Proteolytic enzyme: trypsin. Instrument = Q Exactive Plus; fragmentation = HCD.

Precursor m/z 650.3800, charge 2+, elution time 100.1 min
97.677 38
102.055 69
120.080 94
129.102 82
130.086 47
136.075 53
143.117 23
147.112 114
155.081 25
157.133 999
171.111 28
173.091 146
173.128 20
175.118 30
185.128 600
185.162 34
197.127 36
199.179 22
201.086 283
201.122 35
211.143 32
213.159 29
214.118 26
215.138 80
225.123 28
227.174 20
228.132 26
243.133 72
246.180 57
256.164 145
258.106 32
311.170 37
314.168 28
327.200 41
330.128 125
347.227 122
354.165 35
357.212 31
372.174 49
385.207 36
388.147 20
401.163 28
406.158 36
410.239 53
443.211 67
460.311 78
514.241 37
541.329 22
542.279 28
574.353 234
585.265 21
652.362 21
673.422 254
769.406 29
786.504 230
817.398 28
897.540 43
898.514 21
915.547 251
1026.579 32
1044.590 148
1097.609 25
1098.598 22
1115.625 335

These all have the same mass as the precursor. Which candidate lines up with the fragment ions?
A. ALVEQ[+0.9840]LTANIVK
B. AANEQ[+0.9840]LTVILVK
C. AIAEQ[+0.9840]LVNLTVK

Option: C; peptide: AIAEQ[+0.9840]LVNLTVK.

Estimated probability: 99%
Peak identities:
  102.055 immonium E
  129.102 y1-H2O
  130.086 y1-NH3
  147.112 y1
  157.133 a2
  173.091 int(AE-CO)
  173.128 int(TV-CO)
  185.128 b2
  185.162 int(LV-CO)
  197.127 int(LT-H2O)
  201.086 int(AE)
  201.122 int(TV)
  213.159 int(LV)
  214.118 int(VN)
  215.138 int(LT)
  228.132 int(NL)
  243.133 int(Q[+0.9840]L)
  246.180 y2
  256.164 b3
  314.168 int(IAE)
  327.200 int(LVN)
  330.128 int(AEQ[+0.9840])
  347.227 y3
  354.165 int(EQ[+0.9840]L-H2O)
  357.212 a4
  372.174 int(EQ[+0.9840]L)
  385.207 b4
  443.211 int(IAEQ[+0.9840])
  460.311 y4
  574.353 y5
  673.422 y6
  786.504 y7
  897.540 y8-H2O
  898.514 y8-NH3
  915.547 y8
  1026.579 y9-H2O
  1044.590 y9
  1097.609 y10-H2O
  1098.598 y10-NH3
  1115.625 y10